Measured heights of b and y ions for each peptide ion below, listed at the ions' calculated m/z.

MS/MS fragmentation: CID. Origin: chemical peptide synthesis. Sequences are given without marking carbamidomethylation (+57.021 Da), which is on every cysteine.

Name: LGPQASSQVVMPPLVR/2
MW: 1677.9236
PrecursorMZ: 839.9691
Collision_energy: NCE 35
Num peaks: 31
268.166 1 b3
274.187 1 y2
387.271 1 y3
396.224 1 b4
467.261 2 b5
484.324 2 y4
554.293 1 b6
563.326 1 y10 2+
581.377 100 y5
641.325 1 b7
642.361 1 y12 2+
706.390 1 y13 2+
712.417 25 y6
754.916 15 y14 2+
769.384 2 b8
783.427 1 y15 2+
811.486 22 y7
868.452 7 b9
910.554 8 y8
967.521 16 b10
1038.613 4 y9
1098.561 62 b11
1125.645 6 y10
1195.614 2 b12
1212.677 8 y11
1283.714 4 y12
1292.667 1 b13
1405.751 1 b14
1411.773 1 y13
1504.819 3 b15
1508.825 1 y14

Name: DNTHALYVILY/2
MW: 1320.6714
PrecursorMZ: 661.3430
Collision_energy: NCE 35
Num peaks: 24
230.077 1 b2
270.114 1 b5 2+
295.165 14 y2
331.125 1 b3
408.188 9 b7 2+
408.249 9 y3
457.722 3 b8 2+
468.184 1 b4
496.284 1 y8 2+
507.318 3 y4
514.264 38 b9 2+
539.221 1 b5
570.806 100 b10 2+
603.830 1 y10 2+
652.305 6 b6
670.381 1 y5
783.465 1 y6
815.368 6 b7
854.502 1 y7
914.437 33 b8
991.561 1 y8
1027.521 51 b9
1092.609 1 y9
1140.605 7 b10

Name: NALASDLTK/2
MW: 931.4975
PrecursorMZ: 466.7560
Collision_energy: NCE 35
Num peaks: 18
147.113 1 y1
186.087 20 b2
248.160 2 y2
282.155 4 y5 2+
299.171 52 b3
317.674 1 y6 2+
361.245 1 y3
370.208 14 b4
374.216 3 y7 2+
409.735 3 y8 2+
476.271 3 y4
563.304 26 y5
572.267 1 b6
634.341 100 y6
685.352 1 b7
747.425 68 y7
786.399 1 b8
818.462 1 y8

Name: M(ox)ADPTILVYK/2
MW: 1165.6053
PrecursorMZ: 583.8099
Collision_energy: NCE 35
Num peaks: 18
219.080 25 b2
310.176 13 y2
334.107 30 b3
409.245 8 y3
417.260 7 y7 2+
431.159 1 b4
474.774 2 y8 2+
522.329 17 y4
532.207 2 b5
635.413 2 y5
645.291 6 b6
736.460 2 y6
758.375 7 b7
833.513 100 y7
857.444 18 b8
948.540 45 y8
1019.577 6 y9
1020.507 6 b9

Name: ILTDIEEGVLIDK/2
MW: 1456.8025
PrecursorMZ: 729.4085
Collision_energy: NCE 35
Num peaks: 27
227.175 18 b2
262.140 21 y2
328.223 10 b3
375.224 25 y3
387.224 1 y7 2+
443.250 29 b4
488.308 48 y4
508.287 2 y9 2+
556.334 26 b5
565.801 1 y10 2+
587.376 9 y5
616.324 32 y11 2+
644.398 37 y6
672.866 18 y12 2+
685.377 14 b6
773.440 30 y7
814.419 16 b7
871.441 8 b8
902.483 81 y8
970.509 37 b9
1015.567 23 y9
1083.593 34 b10
1130.594 24 y10
1196.677 30 b11
1231.642 100 y11
1311.704 13 b12
1344.726 4 y12

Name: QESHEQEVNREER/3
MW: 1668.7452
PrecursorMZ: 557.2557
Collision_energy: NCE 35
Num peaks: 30
175.119 12 y1
217.106 1 y3 2+
258.108 7 b2
295.156 3 y4 2+
304.162 100 y2
306.125 3 b5 2+
345.140 1 b3
352.178 10 y5 2+
401.712 34 y6 2+
433.204 2 y3
434.675 3 b7 2+
466.233 19 y7 2+
484.209 3 b8 2+
530.263 36 y8 2+
541.231 3 b9 2+
589.305 2 y4
594.784 44 y9 2+
611.242 9 b5
619.281 2 b10 2+
663.313 12 y10 2+
683.803 34 b11 2+
703.348 1 y5
706.829 73 y11 2+
748.324 15 b12 2+
771.351 4 y12 2+
802.417 1 y6
868.343 2 b7
931.459 2 y7
967.412 1 b8
1081.454 1 b9

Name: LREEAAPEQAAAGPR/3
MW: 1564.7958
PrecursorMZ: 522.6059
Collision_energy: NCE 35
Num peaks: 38
175.119 1 y1
200.121 1 b3 2+
236.137 1 y5 2+
270.192 1 b2
272.172 7 y2
300.161 1 b5 2+
329.193 62 y3
335.680 10 b6 2+
335.685 10 y7 2+
384.206 6 b7 2+
400.206 39 y8 2+
400.230 39 y4
448.727 100 b8 2+
448.733 100 y9 2+
471.267 45 y5
484.251 5 y10 2+
512.757 25 b9 2+
528.278 1 b4
542.305 24 y6
548.275 60 b10 2+
583.794 49 b11 2+
584.291 30 y12 2+
599.315 5 b5
619.312 62 b12 2+
647.823 16 b13 2+
648.813 3 y13 2+
670.352 80 b6
670.363 80 y7
696.349 2 b14 2+
726.863 1 y14 2+
767.405 1 b7
799.406 2 y8
896.447 9 b8
896.458 9 y9
967.496 1 y10
1024.506 1 b9
1095.543 1 b10
1166.580 1 b11

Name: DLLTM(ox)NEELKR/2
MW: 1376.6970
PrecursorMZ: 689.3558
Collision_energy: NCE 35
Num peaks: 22
229.118 26 b2
303.214 9 y2
342.202 15 b3
416.298 22 y3
443.250 15 b4
468.234 11 y7 2+
518.758 85 y8 2+
545.341 24 y4
575.300 72 y9 2+
590.285 5 b5
602.300 7 b10 2+
631.842 100 y10 2+
674.383 20 y5
704.328 1 b6
788.426 38 y6
833.371 4 b7
935.461 34 y7
962.414 7 b8
1036.509 81 y8
1075.498 6 b9
1149.593 12 y9
1203.593 4 b10

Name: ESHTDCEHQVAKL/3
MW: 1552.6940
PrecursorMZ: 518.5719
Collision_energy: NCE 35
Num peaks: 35
166.121 1 y3 2+
217.082 2 b2
228.098 1 b4 2+
260.197 8 y2
279.684 1 y5 2+
331.234 8 y3
348.214 10 y6 2+
354.141 4 b3
365.627 1 b6 2+
430.148 13 b7 2+
430.302 13 y4
455.188 5 b4
492.750 54 y8 2+
498.677 11 b8 2+
550.264 33 y9 2+
558.361 13 y5
562.707 5 b9 2+
570.215 8 b5
600.788 79 y10 2+
612.241 14 b10 2+
647.759 45 b11 2+
669.317 20 y11 2+
695.420 6 y6
711.807 100 b12 2+
712.833 29 y12 2+
730.246 2 b6
824.462 1 y7
859.289 1 b7
984.493 1 y8
996.348 1 b8
1099.520 1 y9
1124.406 1 b9
1200.568 1 y10
1223.475 1 b10
1294.512 1 b11

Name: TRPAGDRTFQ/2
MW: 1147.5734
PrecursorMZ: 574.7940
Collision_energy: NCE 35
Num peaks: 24
242.137 3 b5 2+
258.156 26 b2
294.145 3 y2
299.651 1 b6 2+
355.209 1 b3
362.175 1 y6 2+
377.701 10 b7 2+
395.193 1 y3
397.693 1 y7 2+
426.246 2 b4
428.225 7 b8 2+
446.220 22 y8 2+
483.267 2 b5
501.759 22 b9 2+
524.270 5 y9 2+
551.294 40 y4
598.294 35 b6
666.321 2 y5
723.342 8 y6
754.395 1 b7
794.379 5 y7
855.443 1 b8
891.432 100 y8
1002.512 1 b9